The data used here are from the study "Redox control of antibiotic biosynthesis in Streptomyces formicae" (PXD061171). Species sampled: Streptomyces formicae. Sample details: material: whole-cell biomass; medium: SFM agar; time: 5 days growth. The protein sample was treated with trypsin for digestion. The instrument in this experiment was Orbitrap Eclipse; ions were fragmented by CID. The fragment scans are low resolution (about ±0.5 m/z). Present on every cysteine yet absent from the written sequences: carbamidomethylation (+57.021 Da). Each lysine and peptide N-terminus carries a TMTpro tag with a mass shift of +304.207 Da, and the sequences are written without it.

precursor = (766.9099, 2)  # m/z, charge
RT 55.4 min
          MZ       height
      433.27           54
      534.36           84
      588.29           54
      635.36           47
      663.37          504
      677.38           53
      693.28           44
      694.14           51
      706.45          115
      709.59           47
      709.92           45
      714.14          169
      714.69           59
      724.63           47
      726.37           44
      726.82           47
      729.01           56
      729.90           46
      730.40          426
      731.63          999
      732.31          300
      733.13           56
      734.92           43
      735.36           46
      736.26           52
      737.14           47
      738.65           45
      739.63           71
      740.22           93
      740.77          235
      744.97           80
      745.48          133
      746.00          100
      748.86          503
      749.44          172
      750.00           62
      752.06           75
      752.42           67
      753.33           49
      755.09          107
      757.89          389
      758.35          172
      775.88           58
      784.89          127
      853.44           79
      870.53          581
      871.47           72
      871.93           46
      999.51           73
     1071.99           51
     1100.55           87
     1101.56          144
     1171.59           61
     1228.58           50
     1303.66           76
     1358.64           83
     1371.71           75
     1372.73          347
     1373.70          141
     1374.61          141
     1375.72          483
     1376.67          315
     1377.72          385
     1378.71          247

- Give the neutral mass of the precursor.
  1531.805 Da, i.e. (m/z − 1.00728) × 2.

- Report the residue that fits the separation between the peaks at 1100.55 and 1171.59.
  Observed 71.04, residue mass 71.04, matched to alanine (A).

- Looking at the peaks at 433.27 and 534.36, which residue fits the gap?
  Peak-to-peak difference 101.09; matches threonine (T), residue mass 101.05.

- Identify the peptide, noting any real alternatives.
    GATEPGQGVWAR | 99%

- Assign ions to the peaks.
  b2 at 433.27, b3 at 534.36, y5 at 588.29, a4 at 635.36, b4 at 663.37, precursor-H2O^2+ at 757.89, y8-NH3 at 853.44, y8 at 870.53, y8 13C at 871.47, y9 at 999.51, y10 at 1100.55, b9 at 1101.56, y11 at 1171.59, b11 at 1358.64

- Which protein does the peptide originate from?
  Peptide chain release factor 1 (prfA, A0A291QG51), residues 166 to 177.

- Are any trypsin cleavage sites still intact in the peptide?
  Count: 0.

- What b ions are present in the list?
  b2, b3, b4, b9 and b11.

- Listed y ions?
  y5, y8, y9, y10 and y11.